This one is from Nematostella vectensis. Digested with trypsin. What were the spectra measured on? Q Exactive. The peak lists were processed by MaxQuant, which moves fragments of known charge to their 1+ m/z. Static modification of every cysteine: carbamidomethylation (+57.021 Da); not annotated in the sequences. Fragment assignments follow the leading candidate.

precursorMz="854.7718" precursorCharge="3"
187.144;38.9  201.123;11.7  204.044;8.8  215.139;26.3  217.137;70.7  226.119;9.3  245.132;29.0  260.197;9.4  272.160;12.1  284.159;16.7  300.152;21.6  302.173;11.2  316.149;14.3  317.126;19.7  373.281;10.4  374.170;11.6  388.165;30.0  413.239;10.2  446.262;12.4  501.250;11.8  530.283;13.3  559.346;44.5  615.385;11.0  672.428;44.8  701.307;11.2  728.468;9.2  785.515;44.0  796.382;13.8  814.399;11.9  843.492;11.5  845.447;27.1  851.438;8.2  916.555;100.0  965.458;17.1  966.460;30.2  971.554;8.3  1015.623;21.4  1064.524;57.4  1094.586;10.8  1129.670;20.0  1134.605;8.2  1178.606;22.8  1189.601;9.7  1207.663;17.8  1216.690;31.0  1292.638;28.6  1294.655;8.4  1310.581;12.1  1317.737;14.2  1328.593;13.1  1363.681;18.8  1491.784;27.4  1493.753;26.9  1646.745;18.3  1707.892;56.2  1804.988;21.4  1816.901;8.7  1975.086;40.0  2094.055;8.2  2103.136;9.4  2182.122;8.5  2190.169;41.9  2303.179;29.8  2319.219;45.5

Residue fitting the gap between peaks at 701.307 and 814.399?
The gap equals 113.092 and corresponds to leucine or isoleucine (L/I), which has a residue mass of 113.084.

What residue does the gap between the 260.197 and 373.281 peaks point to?
The residue matching the gap of 113.084 is leucine or isoleucine (L/I), residue mass 113.084.

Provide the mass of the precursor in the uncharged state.
From (m/z − 1.00728) × 3 we get 2561.294 Da.

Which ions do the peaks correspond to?
260.197 (y2 +LK); 373.281 (y3 +L); 187.144 (y3++); 559.346 (y5 +GE); 672.428 (y6 +I); 785.515 (y7 +I); 916.555 (y8 +M); 1015.623 (y9 +V); 1129.670 (y10 +N); 1216.690 (y11 +S); 1317.737 (y12 +T); 272.160 (b3 +VAT); 701.307 (b7); 814.399 (b8 +I); 1646.745 (b17); 796.382 (b8-H2O); 1328.593 (b14-H2O); 300.152 (int. IGE); 413.239 (int. IIGE)

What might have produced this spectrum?
VATAQDDITGDGTTSNVMIIGELLK
How sure: 99%

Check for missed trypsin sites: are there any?
The peptide contains none.

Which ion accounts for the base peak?
m/z 916.555 is identified as y8, representing the last 8 residues (MIIGELLK), charge 1+.

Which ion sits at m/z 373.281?
The peak at m/z 373.281 is assigned to y3, which represents the last 3 residues (LLK), charge 1+.

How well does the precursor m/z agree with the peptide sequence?
By calculation the m/z is 854.7704, which means an error of +1.6 ppm.